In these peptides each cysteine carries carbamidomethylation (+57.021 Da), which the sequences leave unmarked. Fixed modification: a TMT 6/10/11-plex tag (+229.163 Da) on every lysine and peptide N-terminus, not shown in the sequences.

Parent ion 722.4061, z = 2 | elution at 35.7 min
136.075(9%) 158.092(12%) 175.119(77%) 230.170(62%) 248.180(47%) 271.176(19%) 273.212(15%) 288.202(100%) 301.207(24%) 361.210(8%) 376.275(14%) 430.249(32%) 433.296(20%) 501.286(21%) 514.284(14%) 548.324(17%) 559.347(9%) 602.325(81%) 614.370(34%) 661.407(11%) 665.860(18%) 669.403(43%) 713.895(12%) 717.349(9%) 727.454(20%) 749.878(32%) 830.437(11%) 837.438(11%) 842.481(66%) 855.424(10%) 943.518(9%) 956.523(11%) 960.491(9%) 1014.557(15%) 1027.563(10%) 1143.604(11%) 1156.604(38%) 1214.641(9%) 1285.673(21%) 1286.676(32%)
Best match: AEALLDNAEIR (prob. 99%)
Modifications: only the fixed ones | Elemental formula: C59[13C]4H107N16[15N]O21 | Calculated mass: 1442.7932 Da | Error: +3.1 ppm | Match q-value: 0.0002 | Observed mass: 1442.798 Da | Order not shown by the fragments: none
Explained peaks: 158.092 is y1-NH3, 175.119 is y1, 230.170 is tag ion, 271.176 is y2-NH3, 273.212 is a1, 288.202 is y2, 301.207 is b1, 430.249 is b2, 501.286 is b3, 602.325 is y5, 614.370 is b4, 713.895 is prec-NH3++, 717.349 is y6, 727.454 is b5, 830.437 is y7, 842.481 is b6, 943.518 is y8, 956.523 is b7, 1014.557 is y9, 1027.563 is b8, 1143.604 is y10, 1156.604 is b9

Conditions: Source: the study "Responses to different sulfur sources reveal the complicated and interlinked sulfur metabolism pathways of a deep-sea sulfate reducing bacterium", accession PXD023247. The sample comes from Oceanidesulfovibrio marinus. The proteins were cleaved with trypsin. Acquisition details: instrument Q Exactive Plus, fragmentation HCD.